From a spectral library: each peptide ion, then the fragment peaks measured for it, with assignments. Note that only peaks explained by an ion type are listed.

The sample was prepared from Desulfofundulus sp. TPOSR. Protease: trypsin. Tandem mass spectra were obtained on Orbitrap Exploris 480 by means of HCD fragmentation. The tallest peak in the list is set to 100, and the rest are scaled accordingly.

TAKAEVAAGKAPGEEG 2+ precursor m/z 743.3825
173.092  17% (b2),
372.226  44% (b4),
488.200  100% (y5),
501.270  38% (b5),
559.237  46% (y6),
600.342  33% (b6),
657.347  44% (y14²⁺),
671.370  27% (b7),
734.386  23% (p-H2O²⁺),
815.398  43% (y9),
886.431  60% (y10),
980.541  18% (b11-H2O),
985.497  22% (y11),
998.572  49% (b11),
1114.539  35% (y12),
1185.583  21% (y13)
Est. probability: 99%

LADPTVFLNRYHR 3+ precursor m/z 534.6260
110.072  6% (H immonium),
120.081  19% (F immonium),
136.076  17% (Y immonium),
157.134  22% (a2),
175.120  22% (y1),
185.129  17% (b2),
300.157  7% (b3),
434.909  5% (y10³⁺),
435.243  5% (y10³⁺ M+1),
503.275  7% (y7²⁺),
552.811  7% (y8²⁺),
603.332  12% (y9²⁺),
643.345  12% (y10-NH3²⁺),
651.859  100% (y10²⁺),
709.372  34% (y11²⁺),
744.894  19% (y12²⁺),
745.395  20% (y5)
Est. probability: 99%